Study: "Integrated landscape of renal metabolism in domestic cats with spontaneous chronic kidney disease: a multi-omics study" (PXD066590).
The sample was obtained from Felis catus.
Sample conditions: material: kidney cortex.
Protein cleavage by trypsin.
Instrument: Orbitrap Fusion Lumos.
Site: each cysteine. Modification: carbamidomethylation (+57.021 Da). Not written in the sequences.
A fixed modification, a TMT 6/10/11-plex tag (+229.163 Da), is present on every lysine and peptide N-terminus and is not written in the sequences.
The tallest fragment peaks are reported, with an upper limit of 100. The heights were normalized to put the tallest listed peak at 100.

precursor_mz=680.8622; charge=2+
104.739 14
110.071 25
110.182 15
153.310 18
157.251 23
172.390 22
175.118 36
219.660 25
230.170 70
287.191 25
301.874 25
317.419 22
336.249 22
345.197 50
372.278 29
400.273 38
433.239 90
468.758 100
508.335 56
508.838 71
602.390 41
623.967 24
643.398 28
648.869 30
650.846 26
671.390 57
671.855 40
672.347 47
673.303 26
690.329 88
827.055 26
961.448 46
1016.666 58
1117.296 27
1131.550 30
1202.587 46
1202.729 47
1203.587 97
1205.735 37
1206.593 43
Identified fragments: 175.118 (y1 +R) | 690.329 (y6) | 961.448 (y9 +AAE) | 287.191 (b1 +G) | 400.273 (b2 +L) | 671.390 (b5 +AAE) | 433.239 (b7^2 +HG) | 468.758 (b8^2 +A) | 673.303 (y6-NH3) | 372.278 (a2) | 643.398 (a5) | 671.855 (precursor-H2O^2) | 672.347 (precursor-NH3^2) | 110.071 (H immonium) | 230.170 (intact tag)
Top candidate: GLAAEHGAYSR
ID confidence: near certain, 99%
Modifications: only the fixed ones
Elemental formula: C56[13C]4H94N17[15N]O18
Monoisotopic mass: 1359.7098 Da
Mass error: +0.0 ppm
Bonds covered: 6 of 10
Species: Felis catus
Neutral mass: 1359.710 Da